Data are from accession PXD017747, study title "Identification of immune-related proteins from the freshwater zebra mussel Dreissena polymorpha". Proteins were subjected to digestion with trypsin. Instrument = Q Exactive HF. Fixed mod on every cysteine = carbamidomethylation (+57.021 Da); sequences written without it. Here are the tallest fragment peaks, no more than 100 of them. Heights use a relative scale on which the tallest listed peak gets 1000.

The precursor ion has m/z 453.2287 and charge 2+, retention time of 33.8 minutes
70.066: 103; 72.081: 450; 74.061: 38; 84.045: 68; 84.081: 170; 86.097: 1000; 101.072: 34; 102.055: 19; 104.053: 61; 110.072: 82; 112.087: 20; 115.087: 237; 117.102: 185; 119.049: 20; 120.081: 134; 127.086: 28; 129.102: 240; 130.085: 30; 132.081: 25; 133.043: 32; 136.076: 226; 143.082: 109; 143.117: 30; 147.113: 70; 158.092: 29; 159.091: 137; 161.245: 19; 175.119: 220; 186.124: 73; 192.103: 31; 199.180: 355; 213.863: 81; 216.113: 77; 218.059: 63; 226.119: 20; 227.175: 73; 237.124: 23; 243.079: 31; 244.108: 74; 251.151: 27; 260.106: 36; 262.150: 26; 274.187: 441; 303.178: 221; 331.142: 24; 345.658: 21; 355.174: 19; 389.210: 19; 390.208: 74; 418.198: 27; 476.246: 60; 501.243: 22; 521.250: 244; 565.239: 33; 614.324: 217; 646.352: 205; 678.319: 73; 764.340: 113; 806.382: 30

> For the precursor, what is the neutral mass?
The value is 904.443 Da, the product of (m/z − 1.00728) and 2.

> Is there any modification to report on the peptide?
No reportable modification.

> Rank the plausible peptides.
VCGLSDVR
Confidence: 0.99

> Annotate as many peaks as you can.
y1+ = 175.12 | y2+ = 274.19 | y3+ = 389.21 | y4+ = 476.25 | y6+ = 646.35 | y7+ = 806.38 | b2+ = 260.11 | y1-NH3+ = 158.09 | int. CGL = 331.14 | Imm-V = 72.08 | Imm-L/I = 86.10 | Imm-R-NH3 = 112.09 | Imm-C(cam) = 133.04